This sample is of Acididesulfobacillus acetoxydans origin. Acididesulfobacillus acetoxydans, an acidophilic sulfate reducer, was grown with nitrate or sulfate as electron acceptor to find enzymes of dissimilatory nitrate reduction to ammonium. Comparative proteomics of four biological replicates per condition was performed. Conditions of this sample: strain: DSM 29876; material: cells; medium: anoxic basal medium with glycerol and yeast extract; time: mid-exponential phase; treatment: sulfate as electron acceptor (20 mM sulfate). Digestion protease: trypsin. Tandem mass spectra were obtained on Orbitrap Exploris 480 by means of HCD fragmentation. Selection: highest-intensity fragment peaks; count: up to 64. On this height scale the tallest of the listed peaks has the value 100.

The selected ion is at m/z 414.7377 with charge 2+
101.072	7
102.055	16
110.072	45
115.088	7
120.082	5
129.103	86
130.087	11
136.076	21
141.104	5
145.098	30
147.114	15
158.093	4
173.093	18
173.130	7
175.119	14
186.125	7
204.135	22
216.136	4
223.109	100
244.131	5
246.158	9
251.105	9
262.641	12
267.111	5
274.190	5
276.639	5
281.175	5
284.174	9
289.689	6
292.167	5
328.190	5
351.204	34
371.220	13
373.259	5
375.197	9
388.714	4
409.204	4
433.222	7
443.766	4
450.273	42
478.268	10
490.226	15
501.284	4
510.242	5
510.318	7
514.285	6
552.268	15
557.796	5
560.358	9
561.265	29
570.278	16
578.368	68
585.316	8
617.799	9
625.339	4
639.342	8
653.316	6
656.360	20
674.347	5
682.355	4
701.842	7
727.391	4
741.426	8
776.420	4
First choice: SYKVFGK 0.99
Calculated monoisotopic mass: 827.4541 Da
Bond coverage: 6 of 6
Protein's organism: Acididesulfobacillus acetoxydans
Observed mass: 827.461 Da
Residues the ladder does not order: none
Peak labels: [(120.08, "immonium F"), (129.10, "y1-H2O"), (130.09, "y1-NH3"), (136.08, "immonium Y"), (147.11, "y1"), (186.13, "y2-H2O"), (204.14, "y2"), (223.11, "a2"), (251.11, "b2"), (281.18, "y5-NH3++"), (289.69, "y5++"), (292.17, "int YK"), (351.20, "y3"), (371.22, "y6++"), (450.27, "y4"), (478.27, "b4"), (578.37, "y5"), (625.34, "b5"), (682.36, "b6"), (741.43, "y6")]
Looks chimeric with: EFRHLADEAR/3 at m/z 415.21, with y1 175.12, y2 246.16, b3 433.22, y4 490.23, y5 561.27, b4 570.28, y6 674.35